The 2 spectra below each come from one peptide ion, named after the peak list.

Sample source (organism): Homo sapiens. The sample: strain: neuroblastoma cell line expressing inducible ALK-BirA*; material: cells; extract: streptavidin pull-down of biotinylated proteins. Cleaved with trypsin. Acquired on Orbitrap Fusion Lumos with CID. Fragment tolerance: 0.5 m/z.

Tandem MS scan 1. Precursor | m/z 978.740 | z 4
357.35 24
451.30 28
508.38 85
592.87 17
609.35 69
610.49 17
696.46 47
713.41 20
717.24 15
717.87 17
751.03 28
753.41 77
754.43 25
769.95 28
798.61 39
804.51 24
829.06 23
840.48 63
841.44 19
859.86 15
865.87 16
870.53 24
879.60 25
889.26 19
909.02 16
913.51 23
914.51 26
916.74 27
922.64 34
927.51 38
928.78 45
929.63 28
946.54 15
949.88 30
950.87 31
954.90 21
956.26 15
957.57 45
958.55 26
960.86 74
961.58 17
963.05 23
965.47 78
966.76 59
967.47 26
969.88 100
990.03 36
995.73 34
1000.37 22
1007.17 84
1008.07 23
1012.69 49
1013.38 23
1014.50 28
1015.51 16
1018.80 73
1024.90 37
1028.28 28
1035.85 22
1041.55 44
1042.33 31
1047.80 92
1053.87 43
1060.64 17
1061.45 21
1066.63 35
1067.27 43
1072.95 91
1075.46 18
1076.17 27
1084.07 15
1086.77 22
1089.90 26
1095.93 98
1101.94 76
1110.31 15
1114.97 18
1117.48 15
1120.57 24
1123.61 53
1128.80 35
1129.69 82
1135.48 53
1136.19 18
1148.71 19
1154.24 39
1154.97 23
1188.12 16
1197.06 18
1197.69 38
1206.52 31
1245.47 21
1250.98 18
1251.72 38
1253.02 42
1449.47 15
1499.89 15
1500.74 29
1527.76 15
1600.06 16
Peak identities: 357.35 -> b3^2+; 451.30 -> y1; 508.38 -> y2; 592.87 -> b8^2+; 609.35 -> y3; 610.49 -> y3 13C; 696.46 -> y4; 713.41 -> b3; 751.03 -> y13^2+; 753.41 -> y5; 754.43 -> y5 13C; 829.06 -> b13^2+; 840.48 -> y6; 841.44 -> y6 13C; 879.60 -> b14^2+; 913.51 -> b5; 927.51 -> y7; 949.88 -> y17^2+; 957.57 -> b16^2+; 966.76 -> b26^3+; 995.73 -> b27^3+; 1007.17 -> b17^2+; 1014.50 -> y8; 1015.51 -> y8 13C; 1028.28 -> y19^2+; 1075.46 -> b18^2+; 1135.48 -> b32^3+; 1197.06 -> b21-H2O^2+; 1206.52 -> b21^2+; 1449.47 -> b26^2+; 1499.89 -> y29^2+; 1500.74 -> y13; 1600.06 -> y31^2+
Best match: (+304.21)-RHDSLPSSPSSSNTVGVHSSSPSSTNSSSGSTGK(+304.21) isolated at M+1
Estimated confidence: very strong, 99%
Modified residues: a TMTpro tag on the N-terminus and a TMTpro tag on K34
Intensity explained: 33%
Protein: Serine-rich coiled-coil domain-containing protein 1 (CCSER1, Q9C0I3)
Observed mass: 3910.931 Da (M+1 peak)

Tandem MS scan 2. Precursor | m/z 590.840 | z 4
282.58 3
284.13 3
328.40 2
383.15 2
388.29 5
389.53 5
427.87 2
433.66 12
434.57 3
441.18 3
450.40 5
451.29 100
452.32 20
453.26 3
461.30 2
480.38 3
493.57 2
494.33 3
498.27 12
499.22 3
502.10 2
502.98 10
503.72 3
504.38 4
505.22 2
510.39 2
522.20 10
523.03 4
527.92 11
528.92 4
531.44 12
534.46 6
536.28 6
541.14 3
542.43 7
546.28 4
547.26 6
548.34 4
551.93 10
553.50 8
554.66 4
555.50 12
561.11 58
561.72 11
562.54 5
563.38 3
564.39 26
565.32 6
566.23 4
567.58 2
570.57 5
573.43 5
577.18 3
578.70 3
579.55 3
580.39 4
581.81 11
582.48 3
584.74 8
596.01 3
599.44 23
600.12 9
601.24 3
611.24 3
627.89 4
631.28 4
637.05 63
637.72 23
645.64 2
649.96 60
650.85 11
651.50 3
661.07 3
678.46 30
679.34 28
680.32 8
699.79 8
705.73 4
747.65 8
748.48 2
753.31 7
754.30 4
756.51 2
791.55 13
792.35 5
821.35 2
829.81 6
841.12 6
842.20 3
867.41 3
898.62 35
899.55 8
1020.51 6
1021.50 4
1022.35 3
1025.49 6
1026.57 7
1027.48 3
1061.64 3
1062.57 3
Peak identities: 451.29 -> y1; 502.98 -> y6^2+; 531.44 -> y7^2+; 564.39 -> y2; 565.32 -> y2 13C; 637.05 -> y12^3+; 649.96 -> b6^2+; 678.46 -> b7^2+; 753.31 -> b4; 791.55 -> b9^2+; 898.62 -> b11^2+; 1061.64 -> y7
Best match: (+304.21)-M(+15.99)EGDLK(+304.21)GPEVDIK(+304.21) isolated at M+1
Estimated confidence: very strong, 99%
Modified residues: a TMTpro tag on the N-terminus, oxidation on M1, a TMTpro tag on K6 and a TMTpro tag on K13
Intensity explained: 40%
Protein: Neuroblast differentiation-associated protein AHNAK (AHNAK, Q09666)
Observed mass: 2359.331 Da (M+1 peak)